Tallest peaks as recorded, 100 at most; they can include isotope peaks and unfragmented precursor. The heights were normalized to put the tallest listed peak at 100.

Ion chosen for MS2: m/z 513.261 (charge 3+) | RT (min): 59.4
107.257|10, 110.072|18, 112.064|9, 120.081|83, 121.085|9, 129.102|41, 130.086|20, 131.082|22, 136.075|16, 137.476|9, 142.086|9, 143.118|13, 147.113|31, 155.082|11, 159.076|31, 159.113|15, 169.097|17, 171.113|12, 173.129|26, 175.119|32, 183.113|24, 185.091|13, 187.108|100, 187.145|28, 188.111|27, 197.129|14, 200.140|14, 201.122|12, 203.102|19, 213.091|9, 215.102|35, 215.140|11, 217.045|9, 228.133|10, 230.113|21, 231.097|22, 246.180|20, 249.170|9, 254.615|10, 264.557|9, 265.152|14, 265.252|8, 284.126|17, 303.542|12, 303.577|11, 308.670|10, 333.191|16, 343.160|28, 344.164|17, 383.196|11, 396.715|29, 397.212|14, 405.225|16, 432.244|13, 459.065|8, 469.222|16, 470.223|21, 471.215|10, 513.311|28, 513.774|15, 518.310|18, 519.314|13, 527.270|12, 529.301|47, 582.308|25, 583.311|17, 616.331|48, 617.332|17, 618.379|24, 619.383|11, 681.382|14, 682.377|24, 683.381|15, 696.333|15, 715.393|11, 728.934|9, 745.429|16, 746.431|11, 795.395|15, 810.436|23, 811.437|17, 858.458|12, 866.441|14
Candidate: TETISFGSVSPGEVK
How sure: secure
Modified residues: none; Chemical formula: C67H108N16O25; Theoretical neutral mass: 1536.7672 Da; Matched intensity: 27%; Bond coverage: 7 of 14; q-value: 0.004; Organism: Bos taurus; Precursor neutral mass: 1536.761 Da
Interpreted peaks: 120.081 = immonium F, 616.331 = y6, 529.301 = y5, 129.102 = y1-H2O, 147.113 = y1, 231.097 = b2, 246.180 = y2, 130.086 = y1-NH3, 203.102 = a2, 617.332 = y6 iso1, 284.126 = int(PGE), 265.152 = y5++, 432.244 = y4, 715.393 = y7, 308.670 = y6++, 213.091 = b2-H2O, 121.085 = immonium F iso1

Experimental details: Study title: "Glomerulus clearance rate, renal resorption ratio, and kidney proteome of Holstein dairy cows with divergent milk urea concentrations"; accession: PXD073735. Taxon: Bos taurus. Sample conditions: strain: German Holstein; material: kidney cortex and medulla; medium: total mixed ration, 15% crude protein. Cleaved with trypsin. Instrument of acquisition: Q Exactive HF.